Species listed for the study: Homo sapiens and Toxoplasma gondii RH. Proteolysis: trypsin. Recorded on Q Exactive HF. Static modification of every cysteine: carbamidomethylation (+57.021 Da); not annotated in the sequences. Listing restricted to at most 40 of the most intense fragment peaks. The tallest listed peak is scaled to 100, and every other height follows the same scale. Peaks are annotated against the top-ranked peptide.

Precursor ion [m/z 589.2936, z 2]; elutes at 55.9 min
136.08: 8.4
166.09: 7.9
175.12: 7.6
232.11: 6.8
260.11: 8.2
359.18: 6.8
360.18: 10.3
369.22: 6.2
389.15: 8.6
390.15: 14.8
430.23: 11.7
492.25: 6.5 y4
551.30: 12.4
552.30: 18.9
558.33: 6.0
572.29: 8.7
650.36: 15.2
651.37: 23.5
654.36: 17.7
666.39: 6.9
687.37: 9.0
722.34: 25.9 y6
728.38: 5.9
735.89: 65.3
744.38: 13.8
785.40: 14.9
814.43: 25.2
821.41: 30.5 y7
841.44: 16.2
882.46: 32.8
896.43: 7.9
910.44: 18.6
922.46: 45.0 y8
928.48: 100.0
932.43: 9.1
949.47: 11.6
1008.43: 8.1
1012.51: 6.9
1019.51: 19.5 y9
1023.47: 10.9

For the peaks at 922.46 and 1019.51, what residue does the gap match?
It works out to 97.05, which fits proline (P) (residue mass 97.05).

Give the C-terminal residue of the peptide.
Residue: lysine (K).

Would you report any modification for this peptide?
No modifications to list.

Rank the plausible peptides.
GTPTVTEDMVK
Confidence: 0.99

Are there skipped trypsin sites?
Zero.

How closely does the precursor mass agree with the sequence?
From the calculated m/z, 589.2921, an error of +2.6 ppm follows.

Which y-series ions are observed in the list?
y4, y6, y7, y8 and y9.

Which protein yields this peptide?
protein disulfide-isomerase (BN1205_035910, A0A0F7UTV2, Toxoplasma gondii), residues 529 to 539 (shared; other genes: 1).